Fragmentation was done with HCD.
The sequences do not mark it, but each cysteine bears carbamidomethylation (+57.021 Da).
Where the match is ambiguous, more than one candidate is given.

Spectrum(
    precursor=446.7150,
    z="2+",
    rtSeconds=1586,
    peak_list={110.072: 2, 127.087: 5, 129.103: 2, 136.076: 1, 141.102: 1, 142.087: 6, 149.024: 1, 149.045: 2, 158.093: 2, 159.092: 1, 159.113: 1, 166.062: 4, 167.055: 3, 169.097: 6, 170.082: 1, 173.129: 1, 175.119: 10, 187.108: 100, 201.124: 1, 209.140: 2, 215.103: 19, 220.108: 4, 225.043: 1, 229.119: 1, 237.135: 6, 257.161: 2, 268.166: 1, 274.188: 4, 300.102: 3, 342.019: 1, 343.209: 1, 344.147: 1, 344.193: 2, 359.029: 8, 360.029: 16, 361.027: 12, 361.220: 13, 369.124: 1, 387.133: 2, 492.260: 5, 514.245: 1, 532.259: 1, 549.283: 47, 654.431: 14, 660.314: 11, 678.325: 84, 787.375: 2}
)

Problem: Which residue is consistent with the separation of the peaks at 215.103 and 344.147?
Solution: For a gap of 129.044, the match is glutamate (E), with residue mass 129.043.

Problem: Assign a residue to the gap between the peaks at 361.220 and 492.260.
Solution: Delta = 131.040; match: methionine (M) (residue mass 131.040).

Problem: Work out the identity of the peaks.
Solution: 175.119 (y1 +R) | 274.188 (y2 +V) | 361.220 (y3 +S) | 492.260 (y4 +M) | 549.283 (y5 +G) | 678.325 (y6 +E) | 215.103 (b2 +DV) | 344.147 (b3 +E) | 158.093 (y1-NH3) | 257.161 (y2-NH3) | 343.209 (y3-H2O) | 344.193 (y3-NH3) | 532.259 (y5-NH3) | 660.314 (y6-H2O) | 187.108 (a2) | 201.124 (int. VE-CO) | 229.119 (int. VE)

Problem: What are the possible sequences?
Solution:
  DVEGMSVR, near certain, 99%

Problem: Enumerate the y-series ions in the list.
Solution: y1, y2, y3, y4, y5 and y6.